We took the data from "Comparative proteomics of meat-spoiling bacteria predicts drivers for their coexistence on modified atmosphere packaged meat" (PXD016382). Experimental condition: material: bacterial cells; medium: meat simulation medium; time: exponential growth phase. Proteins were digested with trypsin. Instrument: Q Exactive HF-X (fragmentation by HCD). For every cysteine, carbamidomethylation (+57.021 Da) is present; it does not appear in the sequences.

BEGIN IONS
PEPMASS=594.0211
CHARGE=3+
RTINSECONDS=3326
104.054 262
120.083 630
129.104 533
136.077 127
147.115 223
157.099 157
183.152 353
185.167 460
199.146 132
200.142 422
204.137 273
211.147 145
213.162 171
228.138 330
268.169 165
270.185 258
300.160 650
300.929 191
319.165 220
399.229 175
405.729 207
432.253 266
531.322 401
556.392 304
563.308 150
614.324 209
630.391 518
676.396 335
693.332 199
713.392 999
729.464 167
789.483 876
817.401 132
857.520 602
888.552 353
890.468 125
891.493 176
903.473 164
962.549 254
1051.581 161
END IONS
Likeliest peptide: AGDKLEVPIGAVVVLDGK
Estimated confidence: 99%
Theoretical neutral mass: 1779.0142 Da; Intensity explained: 46%; Protein's organism: Carnobacterium divergens; Observed mass: 1779.041 Da; Stretches of unproven order: A1-E6, G10-A11
Peak annotations:
y1-H2O+ 129.104
y1+ 147.115
y2+ 204.137
internal GAV 228.138
internal PIG 268.169
internal AVV 270.185
y3+ 319.165
b8++ 405.729
y4+ 432.253
y5+ 531.322
b6+ 614.324
y6+ 630.391
b7+ 713.392
y7+ 729.464
y9+ 857.520
b10-H2O+ 962.549
b11+ 1051.581